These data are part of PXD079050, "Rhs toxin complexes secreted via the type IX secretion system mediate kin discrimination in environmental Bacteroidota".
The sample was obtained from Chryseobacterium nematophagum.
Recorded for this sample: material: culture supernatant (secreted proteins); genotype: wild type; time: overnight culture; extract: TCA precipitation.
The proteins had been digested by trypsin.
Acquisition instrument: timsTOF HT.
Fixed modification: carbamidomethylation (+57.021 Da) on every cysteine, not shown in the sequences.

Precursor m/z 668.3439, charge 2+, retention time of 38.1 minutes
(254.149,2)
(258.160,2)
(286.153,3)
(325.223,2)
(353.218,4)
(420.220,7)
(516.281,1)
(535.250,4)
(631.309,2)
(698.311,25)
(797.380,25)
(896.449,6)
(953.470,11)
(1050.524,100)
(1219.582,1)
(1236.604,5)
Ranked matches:
1. VWPGVVYDSGTR, probability 0.99
Mods: none; Intensity explained: 99%; Bond coverage: 8 of 11; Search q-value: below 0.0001; Observed mass: 1334.673 Da
Ion assignments:
- 254.149: internal PGV
- 258.160: a(2)
- 286.153: b(2)
- 353.218: internal PGVV
- 420.220: y(4)
- 516.281: internal PGVVY
- 535.250: y(5)
- 631.309: internal PGVVYD
- 698.311: y(6)
- 797.380: y(7)
- 896.449: y(8)
- 953.470: y(9)
- 1050.524: y(10)
- 1219.582: y(11)-17
- 1236.604: y(11)